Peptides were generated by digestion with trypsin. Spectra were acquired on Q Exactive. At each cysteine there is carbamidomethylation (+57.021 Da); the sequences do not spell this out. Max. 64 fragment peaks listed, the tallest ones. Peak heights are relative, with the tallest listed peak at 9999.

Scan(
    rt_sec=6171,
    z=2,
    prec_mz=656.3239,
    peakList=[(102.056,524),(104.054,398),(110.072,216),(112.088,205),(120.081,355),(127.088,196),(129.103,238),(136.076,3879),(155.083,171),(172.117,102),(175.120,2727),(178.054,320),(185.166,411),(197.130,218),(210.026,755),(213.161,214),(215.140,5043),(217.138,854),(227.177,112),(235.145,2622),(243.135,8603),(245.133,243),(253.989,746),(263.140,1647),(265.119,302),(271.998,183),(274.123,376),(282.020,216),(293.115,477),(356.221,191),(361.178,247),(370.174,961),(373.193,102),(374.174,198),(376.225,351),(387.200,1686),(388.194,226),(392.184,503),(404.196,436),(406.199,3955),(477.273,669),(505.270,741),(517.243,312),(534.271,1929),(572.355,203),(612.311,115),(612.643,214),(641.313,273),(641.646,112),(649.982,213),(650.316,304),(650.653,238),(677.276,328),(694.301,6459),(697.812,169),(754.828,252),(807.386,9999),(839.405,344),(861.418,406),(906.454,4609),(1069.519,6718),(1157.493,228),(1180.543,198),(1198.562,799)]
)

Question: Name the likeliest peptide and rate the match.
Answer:
* LEYVICFPDR (0.99)

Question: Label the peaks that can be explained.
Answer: {"y6": 807.386, "b2": 243.135, "y8": 1069.519, "y5": 694.301, "a2": 215.140, "y7": 906.454, "b3": 406.199, "Y immonium": 136.076, "y1": 175.120, "internal YV-CO": 235.145, "y4": 534.271, "y3": 387.200, "internal YV": 263.140, "y3-NH3": 370.174, "y9": 1198.562, "b4": 505.270, "a4": 477.273, "E immonium": 102.056, "internal EYV": 392.184, "internal EY": 293.115, "y6 2+": 404.196, "internal VI-CO": 185.166, "internal IC": 274.123, "F immonium": 120.081, "internal YVI": 376.225, "y5-NH3": 677.276, "y4-NH3": 517.243, "internal EY-CO": 265.119, "internal VI": 213.161, "R-NH3 immonium": 112.088, "y9-H2O": 1180.543, "internal EYV-H2O": 374.174, "internal VIC": 373.193}